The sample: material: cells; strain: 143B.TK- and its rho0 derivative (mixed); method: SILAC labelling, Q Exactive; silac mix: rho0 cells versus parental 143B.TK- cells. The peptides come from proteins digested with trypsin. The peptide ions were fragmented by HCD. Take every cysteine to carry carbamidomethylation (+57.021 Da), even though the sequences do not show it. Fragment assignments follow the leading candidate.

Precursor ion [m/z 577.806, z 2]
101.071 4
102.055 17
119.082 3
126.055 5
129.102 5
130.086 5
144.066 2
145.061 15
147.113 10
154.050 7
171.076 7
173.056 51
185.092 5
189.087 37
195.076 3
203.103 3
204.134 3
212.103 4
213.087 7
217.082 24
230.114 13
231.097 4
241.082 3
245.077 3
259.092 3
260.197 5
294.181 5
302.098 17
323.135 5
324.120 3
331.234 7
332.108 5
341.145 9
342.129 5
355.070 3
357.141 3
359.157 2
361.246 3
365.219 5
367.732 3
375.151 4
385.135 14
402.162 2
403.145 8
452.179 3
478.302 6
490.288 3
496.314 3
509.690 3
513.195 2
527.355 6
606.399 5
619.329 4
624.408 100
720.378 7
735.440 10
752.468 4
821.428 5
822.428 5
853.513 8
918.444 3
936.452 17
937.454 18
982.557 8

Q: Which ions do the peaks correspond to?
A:
Imm-Q 101.071
Imm-E 102.055
y1-H2O 129.102
y1-NH3 130.086
a1 145.061
y1 147.113
b1 173.056
int(ET-CO) 203.103
int(TQ-H2O) 212.103
int(ET-H2O) 213.087
int(TQ) 230.114
int(ET) 231.097
y2 260.197
int(PPV) 294.181
b2 302.098
y3 331.234
int(ETQ-H2O) 341.145
int(ETQ) 359.157
int(PPVA) 365.219
a3 375.151
b3-H2O 385.135
b3 403.145
int(PPVAL) 478.302
b4-H2O 513.195
y5 527.355
y6 624.408
y7-NH3 735.440
y7 752.468
y8 853.513
y9 982.557

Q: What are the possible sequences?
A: (carb)-EETQPPVALK
Posterior probability: 0.99

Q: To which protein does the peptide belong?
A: SERPINE1 mRNA-binding protein 1 (SERBP1, Q8NC51), residues 93 to 102.

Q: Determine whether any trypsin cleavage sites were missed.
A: Zero missed sites.

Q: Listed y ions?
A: y1, y2, y3, y5, y6, y7, y8 and y9.

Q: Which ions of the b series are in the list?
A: b1, b2 and b3.